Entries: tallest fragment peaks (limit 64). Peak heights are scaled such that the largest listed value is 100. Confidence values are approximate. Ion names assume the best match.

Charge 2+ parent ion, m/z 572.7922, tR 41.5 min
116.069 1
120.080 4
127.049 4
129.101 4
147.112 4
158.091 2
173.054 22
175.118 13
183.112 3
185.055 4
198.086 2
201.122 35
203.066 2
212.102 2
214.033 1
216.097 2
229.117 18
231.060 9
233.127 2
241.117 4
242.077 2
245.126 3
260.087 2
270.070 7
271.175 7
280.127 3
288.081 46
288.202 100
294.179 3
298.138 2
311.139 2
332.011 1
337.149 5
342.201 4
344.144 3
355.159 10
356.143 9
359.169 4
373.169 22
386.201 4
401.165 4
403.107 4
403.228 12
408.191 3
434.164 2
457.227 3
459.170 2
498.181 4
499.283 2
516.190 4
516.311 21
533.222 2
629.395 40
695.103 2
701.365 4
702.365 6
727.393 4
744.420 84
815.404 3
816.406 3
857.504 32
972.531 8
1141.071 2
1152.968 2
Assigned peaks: 288.202: y(2), 744.420: y(6), 288.081: b(3), 629.395: y(5), 201.122: int DI-CO, 857.504: y(7), 173.054: b(2), 373.169: a(4), 516.311: y(4), 229.117: int DI, 175.118: y(1), 403.228: y(3), 231.060: int N(+0.98)D, 972.531: y(8), 270.070: b(3)-H2O, 271.175: y(2)-NH3, 386.201: y(3)-NH3, 342.201: int IDI, 401.165: b(4), 498.181: b(5)-H2O, 516.190: b(5), 727.393: y(6)-NH3, 344.144: int N(+0.98)DI, 457.227: int DIDI, 203.066: int N(+0.98)D-CO, 158.091: y(1)-NH3, 459.170: int N(+0.98)DID, 499.283: y(4)-NH3, 260.087: a(3)
Proposed peptide: GN(+0.98)DIDILDLR (confidence 0.98)
PTMs: deamidation on N2
Elemental formula: C48H81N13O19
Calculated mass: 1143.5772 Da
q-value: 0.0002
Protein: Ribosomal silencing factor RsfS (rsfS, A5FGN5)
Protein positions: 24-33
Species: Flavobacterium johnsoniae
Observed mass: 1143.570 Da

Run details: Source species: Flavobacterium johnsoniae UW101. Sample details: strain: UW101; material: soluble fraction; extract: SDS-PAGE gel bands, trypsin digest. enzyme=trypsin. For these measurements the instrument was Orbitrap Fusion Lumos.